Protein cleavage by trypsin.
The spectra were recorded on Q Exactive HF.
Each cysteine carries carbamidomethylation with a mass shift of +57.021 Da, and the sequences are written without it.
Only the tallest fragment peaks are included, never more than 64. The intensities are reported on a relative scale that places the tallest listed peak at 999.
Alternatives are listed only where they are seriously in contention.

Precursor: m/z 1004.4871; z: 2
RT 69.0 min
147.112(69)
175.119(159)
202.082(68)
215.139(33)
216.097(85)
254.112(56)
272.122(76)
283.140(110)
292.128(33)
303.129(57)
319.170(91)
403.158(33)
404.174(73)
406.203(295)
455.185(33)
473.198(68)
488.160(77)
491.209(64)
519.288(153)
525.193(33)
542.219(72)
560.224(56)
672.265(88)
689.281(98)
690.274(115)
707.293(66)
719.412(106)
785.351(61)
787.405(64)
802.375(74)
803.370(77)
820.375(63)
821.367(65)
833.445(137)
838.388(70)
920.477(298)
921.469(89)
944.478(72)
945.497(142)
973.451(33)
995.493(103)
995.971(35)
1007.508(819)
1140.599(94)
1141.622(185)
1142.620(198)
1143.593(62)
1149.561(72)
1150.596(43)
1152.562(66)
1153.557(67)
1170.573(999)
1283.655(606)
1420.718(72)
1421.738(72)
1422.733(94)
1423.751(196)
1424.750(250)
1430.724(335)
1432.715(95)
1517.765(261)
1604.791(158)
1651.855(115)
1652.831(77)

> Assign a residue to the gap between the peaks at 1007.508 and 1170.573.
Measured gap 163.065 versus residue mass 163.063: a match to tyrosine (Y).

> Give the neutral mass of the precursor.
Neutral mass: 2006.960 Da; formula: (m/z − 1.00728) × 2.

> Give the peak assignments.
y1 +R 175.119, y3 +GS 319.170, y4 +S 406.203, y5 +L 519.288, y8 +NSL 833.445, y9 +S 920.477, y10 +S 1007.508, y11 +Y 1170.573, y12 +L 1283.655, y13 +F 1430.724, y14 +S 1517.765, y15 +S 1604.791, b4 404.174, b5 +S 491.209, b8 +SFL 838.388, y11-H2O 1152.562, b3-H2O 272.122, b5-H2O 473.198, b6-H2O 560.224, b7-H2O 707.293, b8-H2O 820.375, b8-NH3 821.367, p-NH3(2+) 995.971, internal NS 202.082, internal TN 216.097, internal TNS 303.129, y11-H2O M+1 1153.557

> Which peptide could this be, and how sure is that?
STTNSSFLYSSNSLLSGSR
Estimated confidence: 99%
Other candidates: n/a

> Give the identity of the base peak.
Peak m/z 1170.573 -> y11: the last 11 residues (YSSNSLLSGSR), charge 1+.

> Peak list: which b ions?
b4, b5 and b8.

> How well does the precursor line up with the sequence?
By calculation the m/z is 1004.4845, which means an error of +2.6 ppm.